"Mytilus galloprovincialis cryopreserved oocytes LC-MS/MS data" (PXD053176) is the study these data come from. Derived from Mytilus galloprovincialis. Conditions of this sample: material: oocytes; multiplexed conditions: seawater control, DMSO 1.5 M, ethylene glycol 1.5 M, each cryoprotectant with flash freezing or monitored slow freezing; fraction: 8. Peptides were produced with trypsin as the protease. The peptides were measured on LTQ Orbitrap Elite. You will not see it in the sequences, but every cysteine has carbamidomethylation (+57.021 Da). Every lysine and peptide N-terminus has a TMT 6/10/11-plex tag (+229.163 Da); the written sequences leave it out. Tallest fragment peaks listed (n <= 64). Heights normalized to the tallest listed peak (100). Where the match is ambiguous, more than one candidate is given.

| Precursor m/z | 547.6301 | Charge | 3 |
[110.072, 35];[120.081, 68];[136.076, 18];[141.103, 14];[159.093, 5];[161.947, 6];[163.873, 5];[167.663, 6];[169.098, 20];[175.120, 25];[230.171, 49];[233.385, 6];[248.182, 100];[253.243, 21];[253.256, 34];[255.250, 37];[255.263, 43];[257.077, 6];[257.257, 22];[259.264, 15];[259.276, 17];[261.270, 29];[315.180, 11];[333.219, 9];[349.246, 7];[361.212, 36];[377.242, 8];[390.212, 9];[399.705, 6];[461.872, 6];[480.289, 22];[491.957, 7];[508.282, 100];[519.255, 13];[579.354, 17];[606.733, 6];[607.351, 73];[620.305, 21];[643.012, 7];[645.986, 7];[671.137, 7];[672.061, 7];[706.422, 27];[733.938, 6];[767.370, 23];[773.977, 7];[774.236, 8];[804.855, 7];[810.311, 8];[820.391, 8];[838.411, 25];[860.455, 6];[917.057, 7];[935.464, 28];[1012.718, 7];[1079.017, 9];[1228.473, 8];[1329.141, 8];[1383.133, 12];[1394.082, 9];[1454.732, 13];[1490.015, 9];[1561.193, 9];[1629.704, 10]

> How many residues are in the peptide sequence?
Residues: 12.

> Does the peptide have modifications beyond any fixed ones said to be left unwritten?
No, none.

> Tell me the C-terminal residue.
Arginine, R.

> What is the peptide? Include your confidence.
MFVVPAFTESQR
Certainty: 99%
Not ruled out: none found

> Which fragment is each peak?
175.120 → y1 +R
390.212 → y3 +SQ
519.255 → y4 +E
620.305 → y5 +T
767.370 → y6 +F
838.411 → y7 +A
935.464 → y8 +P
361.212 → b1 +M
508.282 → b2 +F
607.351 → b3 +V
706.422 → b4 +V
333.219 → a1
480.289 → a2
579.354 → a3
141.103 → PA-CO internal
169.098 → PA internal
120.081 → imm(F)
230.171 → cleaved tag

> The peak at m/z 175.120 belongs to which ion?
Ion y1 is the peak at m/z 175.120: the last residue (R), charge 1+.

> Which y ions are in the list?
y1, y3, y4, y5, y6, y7 and y8.